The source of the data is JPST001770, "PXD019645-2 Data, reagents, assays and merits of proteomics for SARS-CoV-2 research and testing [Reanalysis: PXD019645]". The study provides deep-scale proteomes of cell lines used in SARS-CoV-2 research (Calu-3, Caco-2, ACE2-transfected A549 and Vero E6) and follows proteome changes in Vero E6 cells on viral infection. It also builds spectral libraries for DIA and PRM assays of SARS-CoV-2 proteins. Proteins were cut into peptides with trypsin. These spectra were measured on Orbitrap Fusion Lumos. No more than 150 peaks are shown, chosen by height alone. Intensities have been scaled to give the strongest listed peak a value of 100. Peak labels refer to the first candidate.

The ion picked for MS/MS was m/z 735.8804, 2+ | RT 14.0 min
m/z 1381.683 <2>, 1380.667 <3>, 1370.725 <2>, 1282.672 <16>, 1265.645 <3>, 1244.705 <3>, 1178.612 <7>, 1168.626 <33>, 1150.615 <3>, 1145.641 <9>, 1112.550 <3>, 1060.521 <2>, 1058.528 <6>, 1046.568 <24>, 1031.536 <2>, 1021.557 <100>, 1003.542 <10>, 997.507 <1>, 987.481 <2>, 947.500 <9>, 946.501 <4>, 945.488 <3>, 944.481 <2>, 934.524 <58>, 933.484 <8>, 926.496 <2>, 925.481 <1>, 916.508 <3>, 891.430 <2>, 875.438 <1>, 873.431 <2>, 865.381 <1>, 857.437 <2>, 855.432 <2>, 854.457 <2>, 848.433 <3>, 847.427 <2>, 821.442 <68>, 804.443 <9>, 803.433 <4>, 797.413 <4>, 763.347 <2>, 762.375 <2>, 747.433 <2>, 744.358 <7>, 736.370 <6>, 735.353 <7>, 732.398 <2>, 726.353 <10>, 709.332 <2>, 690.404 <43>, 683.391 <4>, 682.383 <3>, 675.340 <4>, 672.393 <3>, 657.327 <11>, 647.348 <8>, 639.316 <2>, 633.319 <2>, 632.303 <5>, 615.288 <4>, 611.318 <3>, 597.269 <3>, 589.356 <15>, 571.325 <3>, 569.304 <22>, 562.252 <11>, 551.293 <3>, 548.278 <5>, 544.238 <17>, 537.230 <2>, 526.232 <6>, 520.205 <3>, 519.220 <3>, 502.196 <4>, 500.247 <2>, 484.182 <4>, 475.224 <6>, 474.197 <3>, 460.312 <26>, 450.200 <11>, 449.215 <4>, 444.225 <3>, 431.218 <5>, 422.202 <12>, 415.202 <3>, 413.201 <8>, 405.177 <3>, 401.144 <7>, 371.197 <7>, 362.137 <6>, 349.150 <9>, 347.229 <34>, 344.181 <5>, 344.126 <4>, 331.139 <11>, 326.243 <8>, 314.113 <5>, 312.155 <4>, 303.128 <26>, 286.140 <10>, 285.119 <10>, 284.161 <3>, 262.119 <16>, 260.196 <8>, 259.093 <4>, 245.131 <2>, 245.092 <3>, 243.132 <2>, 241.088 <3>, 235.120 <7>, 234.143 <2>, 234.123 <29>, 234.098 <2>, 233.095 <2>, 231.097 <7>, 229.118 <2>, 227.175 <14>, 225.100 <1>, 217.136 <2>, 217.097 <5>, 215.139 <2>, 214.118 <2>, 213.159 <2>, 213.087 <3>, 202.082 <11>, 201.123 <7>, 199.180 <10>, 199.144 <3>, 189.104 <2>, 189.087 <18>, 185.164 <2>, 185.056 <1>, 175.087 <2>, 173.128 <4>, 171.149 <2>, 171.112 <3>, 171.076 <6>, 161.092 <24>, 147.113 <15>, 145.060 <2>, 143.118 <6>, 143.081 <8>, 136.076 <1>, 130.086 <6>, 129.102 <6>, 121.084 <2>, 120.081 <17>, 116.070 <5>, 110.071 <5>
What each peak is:
  147.113 y1
  260.196 y2
  347.229 y3
  460.312 y4
  589.356 y5
  690.404 y6
  821.442 y7
  934.524 y8
  1021.557 y9
  1168.626 y10
  1282.672 y11
  189.087 b2
  303.128 b3
  450.200 b4
  537.230 b5
  129.102 y1-18
  130.086 y1-17
  672.393 y6-18
  803.433 y7-18
  916.508 y8-18
  1003.542 y9-18
  1150.615 y10-18
  1265.645 y11-17
  633.319 y11-17^2
  171.076 b2-18
  285.119 b3-18
  519.220 b5-18
  520.205 b5-17
  632.303 b6-18
  763.347 b7-18
  865.381 b8-17
  161.092 a2
  422.202 a4
  173.128 int(SL-28)
  201.123 int(SL)
  202.082 int(SN)
  213.087 int(TE-18)
  215.139 int(EL-28)
  217.136 int(LM-28)
  231.097 int(TE)
  233.095 int(MT)
  234.123 int(NF-28)
  243.132 int(EL)
  245.131 int(LM)
  262.119 int(NF)
  331.139 int(SNF-18)
  344.126 int(MTE-18)
  344.181 int(TEL)
  349.150 int(SNF)
  362.137 int(MTE)
  475.224 int(LMTE)
  120.081 imm F
  121.084 imm F 13C
Proposed peptides:
* TSNFSLMTELSIK (99%)
Modified residues: none
Calculated monoisotopic mass: 1469.7436 Da
Explained intensity: 61%
Bonds covered: 11 of 12
Precursor neutral mass: 1469.746 Da
Order not fixed by the main ion series: T1-S2
Probably mixed in: GLDIPHVDVVVNFDIPTHSK (3+, m/z 734.72): b2 171.112, y2 234.143, b3 286.140, y5 569.304, y6 682.383, b7 732.398, y7 797.413, b8 847.427, y8 944.481, b9 946.501, y9 1058.528